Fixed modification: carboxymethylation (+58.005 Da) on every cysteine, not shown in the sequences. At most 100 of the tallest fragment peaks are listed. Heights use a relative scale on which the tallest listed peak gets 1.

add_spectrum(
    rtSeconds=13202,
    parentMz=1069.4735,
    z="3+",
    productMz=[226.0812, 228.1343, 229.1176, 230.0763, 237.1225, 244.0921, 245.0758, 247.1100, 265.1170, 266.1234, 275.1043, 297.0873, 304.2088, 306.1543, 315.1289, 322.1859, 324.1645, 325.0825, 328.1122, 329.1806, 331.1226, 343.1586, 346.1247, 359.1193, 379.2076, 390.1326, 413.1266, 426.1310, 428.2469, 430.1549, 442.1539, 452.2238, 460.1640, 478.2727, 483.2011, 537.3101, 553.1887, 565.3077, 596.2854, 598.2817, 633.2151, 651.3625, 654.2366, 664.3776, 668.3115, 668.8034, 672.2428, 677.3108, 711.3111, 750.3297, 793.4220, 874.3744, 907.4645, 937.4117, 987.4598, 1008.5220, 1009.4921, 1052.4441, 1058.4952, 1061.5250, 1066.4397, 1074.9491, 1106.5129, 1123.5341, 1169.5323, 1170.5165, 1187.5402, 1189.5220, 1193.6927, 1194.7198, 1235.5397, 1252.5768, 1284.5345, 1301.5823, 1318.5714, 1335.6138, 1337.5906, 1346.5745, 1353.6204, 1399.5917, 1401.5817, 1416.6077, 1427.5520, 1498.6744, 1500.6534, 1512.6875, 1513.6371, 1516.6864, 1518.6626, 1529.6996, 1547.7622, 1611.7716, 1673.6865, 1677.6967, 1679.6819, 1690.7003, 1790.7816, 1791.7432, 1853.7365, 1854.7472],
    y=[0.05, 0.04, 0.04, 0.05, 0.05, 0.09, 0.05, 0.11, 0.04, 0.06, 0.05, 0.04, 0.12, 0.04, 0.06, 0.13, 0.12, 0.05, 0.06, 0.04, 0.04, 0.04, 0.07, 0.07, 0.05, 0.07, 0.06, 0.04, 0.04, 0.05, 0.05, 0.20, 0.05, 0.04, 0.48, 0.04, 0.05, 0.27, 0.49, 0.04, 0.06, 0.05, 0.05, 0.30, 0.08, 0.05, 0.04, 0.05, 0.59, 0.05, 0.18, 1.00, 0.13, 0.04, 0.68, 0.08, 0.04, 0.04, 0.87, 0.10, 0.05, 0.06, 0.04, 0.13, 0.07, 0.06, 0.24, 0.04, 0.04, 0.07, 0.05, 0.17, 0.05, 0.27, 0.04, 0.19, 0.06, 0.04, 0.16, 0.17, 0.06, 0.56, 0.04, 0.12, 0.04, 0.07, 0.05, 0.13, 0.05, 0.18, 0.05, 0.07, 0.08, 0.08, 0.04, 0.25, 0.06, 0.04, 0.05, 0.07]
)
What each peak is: y2 +FR (322.1859), y3 +C (483.2011), y4 +I (596.2854), y5 +D (711.3111), y6 +Y (874.3744), y7 +L (987.4598), y8 +A (1058.4952), y9 +E (1187.5402), y10 +N (1301.5823), y11 +D (1416.6077), y12 +I (1529.6996), y13 +C (1690.7003), b3 +SVH (324.1645), b4 +Q (452.2238), b5 +L (565.3077), b6 +V (664.3776), b7 +E (793.4220), b8 +N (907.4645), b9 +T (1008.5220), b10 +D (1123.5341), b11 +E (1252.5768), b12 +T (1353.6204), b12^2 (677.3108), b13 +Y (1516.6864), b14 +C (1677.6967), b15 +I (1790.7816), b18^2 +DNE (1074.9491), y9-H2O (1169.5323), y9-NH3 (1170.5165), y11-NH3 (1399.5917), y13-NH3 (1673.6865), b3-H2O (306.1543), b10-NH3 (1106.5129), b11-NH3 (1235.5397), b12-H2O (1335.6138), b12-H2O^2 (668.3115), b12-NH3^2 (668.8034), b13-H2O (1498.6744), b13-NH3^2 (750.3297), b18-NH3^2 (1066.4397), a5 (537.3101), int. EN-H2O (226.0812), int. VE (229.1176), int. DN (230.0763), int. TY-CO (237.1225), int. EN (244.0921), int. DE (245.0758), int. CI-CO (247.1100), int. TY (265.1170), int. HQ (266.1234), int. CI (275.1043), int. YC-CO (297.0873), int. NEA (315.1289), int. YC (325.0825), int. TDE-H2O (328.1122), int. NTD (331.1226), int. VEN (343.1586), int. TDE (346.1247), int. DNE (359.1193), int. HQL (379.2076), int. CID (390.1326), int. TYC (426.1310), int. DNEA (430.1549), int. ENTD (460.1640), int. VHQL (478.2727)
Hits: {"SVHQLVENTDETYCIDNEALYDICFR": 0.99}
Calculated monoisotopic mass: 3205.3856 Da
Mass error: +4.1 ppm
Matched intensity: 85%
Backbone bonds with an ion: 22 of 25
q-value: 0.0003
Measured neutral mass: 3205.399 Da
Stretches of unproven order: S1-H3, F25-R26

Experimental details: Species in the dataset: Callithrix jacchus and Mus musculus. Experimental condition: health: normal; time: adult; extract: postsynaptic density fraction. Digestion: trypsin. Instrument and fragmentation method: Q Exactive HF-X, HCD.